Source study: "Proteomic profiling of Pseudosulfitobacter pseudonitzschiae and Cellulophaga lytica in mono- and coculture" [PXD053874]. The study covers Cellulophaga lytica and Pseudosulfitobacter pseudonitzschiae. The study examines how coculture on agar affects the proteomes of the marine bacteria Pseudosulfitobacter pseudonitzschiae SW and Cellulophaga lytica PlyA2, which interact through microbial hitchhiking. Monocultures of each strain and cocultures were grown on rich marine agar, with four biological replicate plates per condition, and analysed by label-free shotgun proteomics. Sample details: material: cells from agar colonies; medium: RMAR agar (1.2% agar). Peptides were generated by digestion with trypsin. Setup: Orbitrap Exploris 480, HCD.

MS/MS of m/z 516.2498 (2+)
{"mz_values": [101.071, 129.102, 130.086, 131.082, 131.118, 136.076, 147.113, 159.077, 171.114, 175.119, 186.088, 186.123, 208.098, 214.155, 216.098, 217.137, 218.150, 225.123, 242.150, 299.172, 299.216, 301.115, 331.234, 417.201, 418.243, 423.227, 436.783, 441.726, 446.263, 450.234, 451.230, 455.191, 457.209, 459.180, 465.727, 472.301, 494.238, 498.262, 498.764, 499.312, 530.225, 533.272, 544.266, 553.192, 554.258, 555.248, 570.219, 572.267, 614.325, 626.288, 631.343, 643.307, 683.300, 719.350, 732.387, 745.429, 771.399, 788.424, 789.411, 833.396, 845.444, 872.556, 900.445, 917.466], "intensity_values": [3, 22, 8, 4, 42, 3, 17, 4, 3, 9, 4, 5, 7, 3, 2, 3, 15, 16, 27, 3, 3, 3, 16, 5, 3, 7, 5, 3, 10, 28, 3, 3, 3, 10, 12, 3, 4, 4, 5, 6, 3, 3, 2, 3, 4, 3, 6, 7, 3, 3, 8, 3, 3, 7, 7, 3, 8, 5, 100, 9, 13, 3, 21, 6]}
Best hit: TPNWDKDR
Certainty: probable, 90%
Modifications: none | Matched intensity: 9% | Bonds covered: 6 of 7 | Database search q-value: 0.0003
Identified fragments:
171.11: a2
175.12: y1
417.20: y6++
418.24: y3
457.21: y7-NH3++
465.73: y7++
533.27: y4
719.35: y5
833.40: y6
Probable co-eluting peptide: LQGTNADIAK, 2+, precursor 515.78. Ions: y1 147.11, y2 218.15, b2 242.15, b3 299.17, y3 331.23, y4 446.26, y6 631.34, y7 732.39, y8 789.41, y9 917.47